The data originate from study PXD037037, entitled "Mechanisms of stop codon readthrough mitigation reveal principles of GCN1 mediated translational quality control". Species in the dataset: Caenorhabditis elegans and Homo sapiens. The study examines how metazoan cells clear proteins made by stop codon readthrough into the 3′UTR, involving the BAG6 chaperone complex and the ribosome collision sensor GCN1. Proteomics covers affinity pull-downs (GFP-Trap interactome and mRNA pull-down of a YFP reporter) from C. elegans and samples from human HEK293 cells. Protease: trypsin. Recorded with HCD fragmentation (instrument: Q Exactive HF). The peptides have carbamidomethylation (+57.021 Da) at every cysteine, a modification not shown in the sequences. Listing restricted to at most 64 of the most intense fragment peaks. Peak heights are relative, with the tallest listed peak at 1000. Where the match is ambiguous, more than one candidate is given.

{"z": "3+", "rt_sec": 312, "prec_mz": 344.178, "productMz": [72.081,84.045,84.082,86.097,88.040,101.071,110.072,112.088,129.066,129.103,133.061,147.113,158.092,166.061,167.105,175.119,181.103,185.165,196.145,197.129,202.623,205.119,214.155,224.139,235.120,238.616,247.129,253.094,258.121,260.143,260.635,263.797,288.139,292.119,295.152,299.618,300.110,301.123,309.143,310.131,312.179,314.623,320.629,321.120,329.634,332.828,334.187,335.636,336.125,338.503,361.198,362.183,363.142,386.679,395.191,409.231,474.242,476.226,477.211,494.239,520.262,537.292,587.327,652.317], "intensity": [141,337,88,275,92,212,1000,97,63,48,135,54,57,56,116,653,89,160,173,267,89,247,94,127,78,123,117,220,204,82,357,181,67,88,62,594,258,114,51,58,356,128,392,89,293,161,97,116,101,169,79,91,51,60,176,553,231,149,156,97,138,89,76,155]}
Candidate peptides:
1. QLHDQPHR, probability 0.99
Elemental formula: C43H67N17O13 | Calculated monoisotopic mass: 1029.5104 Da | Share of listed intensity explained: 58% | Backbone bonds with an ion: 6 of 7 | Source protein: Vitellogenin-1 (vit-1, P55155) | Protein positions: 1146-1153 | Measured neutral mass: 1029.512 Da
Peaks accounted for: 84.045 = imm(Q-17); 86.097 = imm(L/I); 88.040 = imm(D); 101.071 = a1; 110.072 = imm(H); 112.088 = imm(R-17); 158.092 = y1-17; 175.119 = y1; 181.103 = b3-18^2; 205.119 = y3^2; 214.155 = a2; 224.139 = b2-18; 235.120 = internal PH; 238.616 = b4-18^2; 253.094 = internal HD; 260.635 = y4-17^2; 263.797 = y6^3; 295.152 = y2-17; 312.179 = y2; 338.503 = precursor-17^3; 361.198 = b3-18; 362.183 = b3-17; 386.679 = y6-17^2; 395.191 = y6^2; 409.231 = y3; 476.226 = b4-18; 477.211 = b4-17; 494.239 = b4; 520.262 = y4-17; 537.292 = y4; 652.317 = y5